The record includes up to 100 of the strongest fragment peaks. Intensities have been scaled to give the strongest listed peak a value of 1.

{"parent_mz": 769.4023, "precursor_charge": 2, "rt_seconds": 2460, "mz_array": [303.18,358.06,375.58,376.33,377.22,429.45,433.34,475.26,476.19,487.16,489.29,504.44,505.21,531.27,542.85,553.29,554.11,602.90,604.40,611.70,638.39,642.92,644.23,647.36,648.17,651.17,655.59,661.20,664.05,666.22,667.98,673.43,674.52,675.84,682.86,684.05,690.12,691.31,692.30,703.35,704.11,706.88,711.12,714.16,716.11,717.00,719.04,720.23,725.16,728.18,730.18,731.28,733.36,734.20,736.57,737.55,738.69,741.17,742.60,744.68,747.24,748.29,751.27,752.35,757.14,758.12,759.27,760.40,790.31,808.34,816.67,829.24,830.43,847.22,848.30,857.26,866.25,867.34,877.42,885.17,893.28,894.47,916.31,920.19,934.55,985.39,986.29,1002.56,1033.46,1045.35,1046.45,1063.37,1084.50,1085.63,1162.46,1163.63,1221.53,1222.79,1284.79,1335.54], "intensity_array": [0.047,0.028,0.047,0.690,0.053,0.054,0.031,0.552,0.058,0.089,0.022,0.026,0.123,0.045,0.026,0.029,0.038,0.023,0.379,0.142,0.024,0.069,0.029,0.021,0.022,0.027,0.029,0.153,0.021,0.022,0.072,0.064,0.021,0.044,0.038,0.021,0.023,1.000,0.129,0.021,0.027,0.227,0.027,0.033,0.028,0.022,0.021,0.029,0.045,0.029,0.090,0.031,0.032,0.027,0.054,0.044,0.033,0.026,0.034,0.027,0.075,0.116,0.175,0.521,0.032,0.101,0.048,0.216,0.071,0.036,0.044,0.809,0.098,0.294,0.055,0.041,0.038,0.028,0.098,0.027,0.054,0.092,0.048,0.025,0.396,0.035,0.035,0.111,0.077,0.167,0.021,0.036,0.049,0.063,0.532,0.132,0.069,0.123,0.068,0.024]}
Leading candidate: [Acetyl]-MTTEVGSVSEVK[TMT6plex]
Chance of being right: 0.99
Theoretical neutral mass: 1536.7908 Da
Intensity explained: 61%
Backbone bonds with an ion: 8 of 11
From protein: Band 4.1-like protein 2 (EPB41L2, O43491)
Location: 1-12
Protein's organism: Homo sapiens
Measured neutral mass: 1536.790 Da
Order not fixed by the main ion series: M1-E4
Peaks accounted for: 376.33 (y1) | 377.22 (y1 isotope) | 475.26 (y2) | 476.19 (y2 isotope) | 487.16 (b4-H2O) | 505.21 (b4) | 604.40 (y3) | 661.20 (b6) | 673.43 (y4-H2O) | 674.52 (y4-H2O isotope) | 691.31 (y4) | 692.30 (y4 isotope) | 730.18 (b7-H2O) | 731.28 (b7-H2O isotope) | 748.29 (b7) | 760.40 (precursor-H2O++) | 790.31 (y5) | 829.24 (b8-H2O) | 830.43 (b8-H2O isotope) | 847.22 (b8) | 848.30 (b8 isotope) | 877.42 (y6) | 934.55 (y7) | 1045.35 (b10-H2O) | 1046.45 (b10-H2O isotope) | 1063.37 (b10) | 1162.46 (b11 or y9)

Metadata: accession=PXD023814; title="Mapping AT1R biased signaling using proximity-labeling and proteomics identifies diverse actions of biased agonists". Sample organism: Homo sapiens. Conditions of this sample: material: cells (streptavidin-enriched proximity-labeled proteins); genotype: doxycycline-inducible AT1R-APEX overexpression; extract: biotin-streptavidin enrichment; method: TMT multiplexed labeling, Orbitrap. The enzyme used for digestion was trypsin. Fragmentation method: CID. Fragment masses are of low resolution, good to about 0.5 m/z.